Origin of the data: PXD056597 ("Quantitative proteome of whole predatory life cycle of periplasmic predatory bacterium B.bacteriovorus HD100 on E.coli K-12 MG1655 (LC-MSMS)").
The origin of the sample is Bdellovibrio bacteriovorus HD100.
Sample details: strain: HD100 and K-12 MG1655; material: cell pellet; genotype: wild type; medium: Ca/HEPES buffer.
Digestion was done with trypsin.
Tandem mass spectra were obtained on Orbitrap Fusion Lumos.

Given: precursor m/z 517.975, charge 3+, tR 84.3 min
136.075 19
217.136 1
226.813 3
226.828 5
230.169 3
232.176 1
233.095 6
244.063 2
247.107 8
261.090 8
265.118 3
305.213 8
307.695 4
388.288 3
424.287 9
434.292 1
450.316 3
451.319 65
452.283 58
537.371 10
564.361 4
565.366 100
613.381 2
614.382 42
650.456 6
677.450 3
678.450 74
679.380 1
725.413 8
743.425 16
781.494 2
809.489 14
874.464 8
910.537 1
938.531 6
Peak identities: 136.075 Imm-Y, 233.095 internal-ME-CO, 261.090 internal-ME, 305.213 whole tag, 307.695 y2++, 424.287 a1, 434.292 y1-NH3, 451.319 y1, 452.283 b1, 537.371 a2, 565.366 b2, 614.382 y2, 650.456 a3, 678.450 b3, 725.413 y3-H2O, 743.425 y3, 781.494 a4, 809.489 b4, 874.464 y4, 910.537 a5, 938.531 b5
First choice: (+304.21)-FIIMEYK(+304.21) [0.99]
Modifications: a TMTpro tag on the N-terminus and a TMTpro tag on K7 | Intensity explained: 91% | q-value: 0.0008 | Protein's organism: Bdellovibrio bacteriovorus | Stretches of unproven order: none